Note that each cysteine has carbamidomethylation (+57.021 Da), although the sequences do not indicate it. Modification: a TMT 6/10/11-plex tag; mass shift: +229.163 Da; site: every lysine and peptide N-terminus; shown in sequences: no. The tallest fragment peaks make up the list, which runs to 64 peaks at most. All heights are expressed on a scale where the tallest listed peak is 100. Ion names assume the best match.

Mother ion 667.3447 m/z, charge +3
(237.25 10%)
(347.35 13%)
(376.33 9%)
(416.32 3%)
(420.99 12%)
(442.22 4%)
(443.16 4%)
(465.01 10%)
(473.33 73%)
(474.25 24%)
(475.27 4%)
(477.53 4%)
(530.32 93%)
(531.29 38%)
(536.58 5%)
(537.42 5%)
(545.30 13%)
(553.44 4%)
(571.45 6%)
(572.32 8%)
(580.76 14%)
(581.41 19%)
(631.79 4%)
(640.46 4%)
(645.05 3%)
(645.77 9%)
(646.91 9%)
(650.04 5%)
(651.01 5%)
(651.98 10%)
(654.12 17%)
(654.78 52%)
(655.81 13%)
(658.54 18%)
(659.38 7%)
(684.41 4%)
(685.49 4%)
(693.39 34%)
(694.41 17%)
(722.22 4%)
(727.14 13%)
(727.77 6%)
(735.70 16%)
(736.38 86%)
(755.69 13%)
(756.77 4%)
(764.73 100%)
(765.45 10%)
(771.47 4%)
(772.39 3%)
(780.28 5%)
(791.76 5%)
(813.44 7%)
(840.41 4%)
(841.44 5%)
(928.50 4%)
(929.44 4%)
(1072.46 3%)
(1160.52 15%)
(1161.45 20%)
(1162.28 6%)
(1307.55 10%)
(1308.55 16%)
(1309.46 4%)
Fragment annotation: none
Best match: unknown

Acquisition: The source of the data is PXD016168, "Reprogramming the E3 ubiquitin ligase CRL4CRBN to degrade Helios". Species: Homo sapiens. Conditions of this sample: run type: fraction series; strain: Jurkat; material: cells; health: T-cell acute lymphoblastic leukemia cell line; time: 4 hours; tmt channels: vehicle (DMSO) x3, ALV1 1 µM, ALV2 1 µM; fraction: 6. Digested with trypsin. Which instrument and fragmentation? Orbitrap Fusion Lumos and CID. Fragment masses are of low resolution, good to about 0.5 m/z.